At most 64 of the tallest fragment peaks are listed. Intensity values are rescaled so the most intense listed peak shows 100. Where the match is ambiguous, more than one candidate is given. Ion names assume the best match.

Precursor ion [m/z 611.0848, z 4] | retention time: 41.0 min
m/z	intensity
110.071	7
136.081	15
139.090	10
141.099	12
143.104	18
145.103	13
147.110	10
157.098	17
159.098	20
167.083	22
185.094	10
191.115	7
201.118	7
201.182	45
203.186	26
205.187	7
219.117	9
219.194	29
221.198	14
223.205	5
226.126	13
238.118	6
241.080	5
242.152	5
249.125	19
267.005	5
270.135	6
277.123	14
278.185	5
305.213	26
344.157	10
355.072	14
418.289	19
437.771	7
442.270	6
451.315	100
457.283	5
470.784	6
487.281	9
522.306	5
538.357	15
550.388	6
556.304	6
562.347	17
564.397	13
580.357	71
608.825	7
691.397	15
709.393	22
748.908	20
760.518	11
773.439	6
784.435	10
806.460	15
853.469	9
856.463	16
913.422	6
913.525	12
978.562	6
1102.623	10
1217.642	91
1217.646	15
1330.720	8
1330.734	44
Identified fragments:
y1	451.32
b9	1217.64
y2	580.36
intact tag	305.21
y3	709.39
b12-H2O 2+	748.91
y2-H2O	562.35
y4	856.46
y3-H2O	691.40
b13-H2O 2+	784.44
b8	1102.62
b7 2+	487.28
b10	1330.72
y7 2+	556.30
b5	773.44
Possible peptides: {"[iTRAQ8plex]-SRGPATVEDLPSAFEEK[iTRAQ8plex]": 0.99}
PTMs: an iTRAQ 8-plex tag on the N-terminus and an iTRAQ 8-plex tag on K17; Elemental formula: C93[13C]14H173N27[15N]2O35; Calculated mass: 2440.3059 Da; Matched intensity: 41%; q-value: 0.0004; Species: Homo sapiens; Precursor neutral mass: 2440.310 Da; Residues the ladder does not order: S1-A5, T6-V7, P11-A13

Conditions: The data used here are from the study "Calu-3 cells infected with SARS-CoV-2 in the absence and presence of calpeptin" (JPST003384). Origin (species): Homo sapiens. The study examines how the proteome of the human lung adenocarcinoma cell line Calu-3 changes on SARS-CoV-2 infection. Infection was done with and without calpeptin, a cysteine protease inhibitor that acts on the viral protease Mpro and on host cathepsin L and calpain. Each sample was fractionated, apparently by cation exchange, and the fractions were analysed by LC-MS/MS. Experimental condition: strain: Calu-3; material: cells. The proteins were cleaved with trypsin. Spectra from TripleTOF 5600.